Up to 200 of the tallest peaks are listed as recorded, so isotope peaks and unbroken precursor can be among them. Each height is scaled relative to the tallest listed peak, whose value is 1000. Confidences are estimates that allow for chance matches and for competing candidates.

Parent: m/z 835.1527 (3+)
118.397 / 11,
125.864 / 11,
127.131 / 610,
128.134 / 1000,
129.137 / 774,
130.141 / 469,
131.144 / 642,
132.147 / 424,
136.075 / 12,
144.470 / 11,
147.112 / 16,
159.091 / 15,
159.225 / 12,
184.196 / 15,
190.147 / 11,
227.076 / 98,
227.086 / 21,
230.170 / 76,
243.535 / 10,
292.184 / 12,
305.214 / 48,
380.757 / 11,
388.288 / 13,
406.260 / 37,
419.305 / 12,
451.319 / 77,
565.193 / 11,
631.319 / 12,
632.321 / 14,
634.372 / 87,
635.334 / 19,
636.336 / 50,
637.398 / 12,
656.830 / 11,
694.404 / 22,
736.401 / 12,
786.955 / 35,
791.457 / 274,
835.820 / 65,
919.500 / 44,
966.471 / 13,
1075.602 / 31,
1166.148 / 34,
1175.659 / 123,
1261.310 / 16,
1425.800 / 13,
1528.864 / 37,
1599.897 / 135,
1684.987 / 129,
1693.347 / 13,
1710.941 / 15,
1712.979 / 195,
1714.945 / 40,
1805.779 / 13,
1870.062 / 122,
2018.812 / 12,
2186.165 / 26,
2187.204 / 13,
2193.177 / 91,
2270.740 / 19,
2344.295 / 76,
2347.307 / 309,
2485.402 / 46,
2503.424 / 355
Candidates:
1. (tmtpro)-TLDGIDRPAIATAIPNEK(tmtpro)	very strong
Modified residues: a TMTpro tag on the N-terminus and a TMTpro tag on K18
Chemical formula: C98[13C]14H189N25[15N]4O34
Precursor error: +2.4 ppm
Cleavages seen: 9 of 17
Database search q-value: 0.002
Precursor neutral mass: 2502.436 Da
Order taken from the database: L2-D3, G4-D6, P8-T12, N16-E17
Annotated peaks: 127.131 reporter | 128.134 reporter | 129.137 reporter | 130.141 reporter | 131.144 reporter | 132.147 reporter | 305.214 whole tag | 406.260 b1 | 451.319 y1 | 634.372 b3 | 694.404 y3 | 791.457 y4 | 919.500 b6 | 1075.602 b7 | 1528.864 b12 | 1599.897 b13 | 1684.987 a14 | 1712.979 b14 | 1870.062 y15 | 2503.424 parent

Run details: Peptides were generated by digestion with trypsin. The peptides were measured on Orbitrap Exploris 480. Where isotope peaks gave a fragment's charge, it was converted to its singly charged m/z.